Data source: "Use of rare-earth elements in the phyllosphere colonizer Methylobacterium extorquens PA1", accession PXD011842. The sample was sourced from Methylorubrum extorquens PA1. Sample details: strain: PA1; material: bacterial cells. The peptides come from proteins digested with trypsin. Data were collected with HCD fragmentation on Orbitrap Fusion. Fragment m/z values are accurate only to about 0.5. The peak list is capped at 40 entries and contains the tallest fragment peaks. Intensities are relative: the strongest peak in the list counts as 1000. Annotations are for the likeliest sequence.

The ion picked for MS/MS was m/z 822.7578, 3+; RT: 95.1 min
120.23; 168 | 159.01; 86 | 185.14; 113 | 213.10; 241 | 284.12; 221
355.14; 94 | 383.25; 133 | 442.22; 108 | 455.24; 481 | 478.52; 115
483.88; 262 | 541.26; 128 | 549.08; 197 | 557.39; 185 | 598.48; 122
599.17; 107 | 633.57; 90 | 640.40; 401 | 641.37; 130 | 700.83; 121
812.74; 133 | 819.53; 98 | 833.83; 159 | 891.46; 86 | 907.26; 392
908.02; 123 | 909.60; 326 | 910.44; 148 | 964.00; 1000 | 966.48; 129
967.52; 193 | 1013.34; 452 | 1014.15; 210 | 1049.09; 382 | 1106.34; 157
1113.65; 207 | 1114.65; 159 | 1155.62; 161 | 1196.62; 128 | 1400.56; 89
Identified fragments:
640.40  y5
909.60  y8 +PGD
455.24  y8 2+
966.48  y9 +G
483.88  y9 2+
1113.65  y10 +F
557.39  y10 2+
833.83  y15 2+
907.26  y16 2+ +F
964.00  y17 2+ +I
1013.34  y18 2+ +V
1106.34  y20 2+ +DA
159.01  b2 +AS
442.22  b5 +PDA
541.26  b6 +V
891.46  y8-H2O
120.23  imm F
641.37  y5 iso1
910.44  y8 iso1
1114.65  y10 iso1
Suggested sequence: ASPDAVIFRPSLVFGPGDGFFNR [99%]
PTMs: none
Chemical formula: C115H168N30O31
Matched intensity: 63%
Cleavages seen: 10 of 22
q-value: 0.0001
Stretches of unproven order: A1-S2, D4-A5, R9-V13, P16-D18, G19-R23